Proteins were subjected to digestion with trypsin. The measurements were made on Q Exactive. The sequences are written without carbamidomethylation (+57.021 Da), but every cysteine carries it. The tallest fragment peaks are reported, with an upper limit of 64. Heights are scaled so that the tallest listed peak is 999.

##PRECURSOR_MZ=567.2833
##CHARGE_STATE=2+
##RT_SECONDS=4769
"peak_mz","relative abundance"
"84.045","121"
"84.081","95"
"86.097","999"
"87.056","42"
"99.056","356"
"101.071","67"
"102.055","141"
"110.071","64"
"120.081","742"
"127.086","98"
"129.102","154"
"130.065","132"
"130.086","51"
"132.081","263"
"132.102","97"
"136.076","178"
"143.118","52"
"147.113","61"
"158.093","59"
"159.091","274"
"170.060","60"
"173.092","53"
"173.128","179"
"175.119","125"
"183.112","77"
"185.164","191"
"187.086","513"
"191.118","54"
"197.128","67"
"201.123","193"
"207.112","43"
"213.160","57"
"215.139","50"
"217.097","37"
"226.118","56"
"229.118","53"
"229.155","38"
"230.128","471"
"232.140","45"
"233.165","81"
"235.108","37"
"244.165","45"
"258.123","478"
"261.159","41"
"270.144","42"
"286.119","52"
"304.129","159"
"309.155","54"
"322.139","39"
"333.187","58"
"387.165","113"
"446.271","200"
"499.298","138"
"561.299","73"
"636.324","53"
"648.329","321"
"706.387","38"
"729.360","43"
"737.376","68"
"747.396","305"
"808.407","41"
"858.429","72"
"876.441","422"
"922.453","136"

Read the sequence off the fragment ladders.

The neutral mass calculated from the precursor m/z 567.2833 and charge 2+ is 1132.552 Da.

Stepping through the y ions from the C-terminus, beginning from water plus a proton (19.018):
y1 175.119: +156.101 = R
y2 232.140: +57.021 = G
y3 333.187: +101.047 = T
y4 446.271: +113.084 = L/I
y5 561.299: +115.028 = D
y6 648.329: +87.030 = S
y7 747.396: +99.067 = V
y8 876.441: +129.045 = E
Subtracting the last y ion from MH+: 257.12 = a gap, perhaps A + W, or E + K, or E + Q

Reading from the N-terminal end, the b series starts at a proton (1.007):
b2 258.123: +257.116 = a gap, perhaps A + W, or E + Q
b3 387.165: +129.042 = E

So far the sequence reads [257.116]EVSDLTGR, with masses in place of the unread parts. Any L could be I.

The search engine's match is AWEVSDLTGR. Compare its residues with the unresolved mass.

257.116 = AW (calculated 257.116)
Peptide mass: 1132.551 Da (calculated).

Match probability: 99%
Labelled peaks: {"L/I immonium": 86.097, "b2": 258.123, "a2": 230.128, "y8": 876.441, "y6": 648.329, "y7": 747.396, "W immonium": 159.091, "y4": 446.271, "internal-EV-28": 201.123, "E immonium": 102.055, "y1": 175.119, "E-18 immonium": 84.045, "b3": 387.165, "y5": 561.299, "y8-18": 858.429, "internal-LT-18": 197.128, "y1-17": 158.093, "y3": 333.187, "internal-EV": 229.118, "internal-LT": 215.139, "y2": 232.140}
Probably co-isolated: IVNATGFWAR [z=2] - b2 213.160, y5 636.324, y6 737.376, y7 808.407, y8 922.453